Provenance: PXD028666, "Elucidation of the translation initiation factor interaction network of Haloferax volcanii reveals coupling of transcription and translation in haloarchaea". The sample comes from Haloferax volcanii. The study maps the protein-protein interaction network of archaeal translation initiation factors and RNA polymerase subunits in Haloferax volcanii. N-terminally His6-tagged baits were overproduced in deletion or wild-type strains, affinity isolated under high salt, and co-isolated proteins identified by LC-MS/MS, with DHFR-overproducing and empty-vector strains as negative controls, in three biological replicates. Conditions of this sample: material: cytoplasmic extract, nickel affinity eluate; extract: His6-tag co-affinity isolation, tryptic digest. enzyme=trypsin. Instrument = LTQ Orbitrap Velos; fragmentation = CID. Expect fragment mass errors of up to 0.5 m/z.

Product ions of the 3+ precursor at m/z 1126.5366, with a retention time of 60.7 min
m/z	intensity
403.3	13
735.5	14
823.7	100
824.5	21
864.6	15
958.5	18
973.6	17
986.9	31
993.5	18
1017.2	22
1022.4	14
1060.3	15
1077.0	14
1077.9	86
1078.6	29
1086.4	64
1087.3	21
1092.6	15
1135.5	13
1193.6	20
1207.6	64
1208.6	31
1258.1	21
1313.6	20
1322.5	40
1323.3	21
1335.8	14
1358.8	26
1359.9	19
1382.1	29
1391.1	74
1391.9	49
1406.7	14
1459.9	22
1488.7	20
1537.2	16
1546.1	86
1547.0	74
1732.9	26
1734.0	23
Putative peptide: TVEMHHEEVDQAGPGDNVGFNVRGVGKDDIR
P(correct): 90%
PTMs: none
Monoisotopic mass: 3376.5855 Da
Precursor mass error: +0.7 ppm
Share of listed intensity explained: 70%
Bonds covered: 14 of 30
Observed mass: 3376.588 Da
Residues whose order the peaks leave open: T1-E3, M4-H5, P14-D16, N17-V18, G19-D28, I30-R31
Ions assigned: y3 (403.3); b6 (735.5); y15(2+) (823.7); b7 (864.6); y18(2+) (958.5); b18(2+) (973.6); y19(2+) (986.9); b8 (993.5); y28(3+) (1017.2); y20(2+) (1022.4); y21-H2O(2+) (1077.0); y21(2+) (1086.4); b9 (1092.6); y23(2+) (1193.6); b10 (1207.6); b10 isotope (1208.6); y24(2+) (1258.1); y25-NH3(2+) or y25-H2O(2+) (1313.6); y25(2+) (1322.5); b11 (1335.8); y12-NH3 (1358.8); y12-NH3 isotope (1359.9); y26(2+) (1391.1); b12 (1406.7); b28(2+) (1488.7); b29-NH3(2+) or b29-H2O(2+) (1537.2); b29(2+) (1546.1); b16 (1732.9); b16 isotope (1734.0)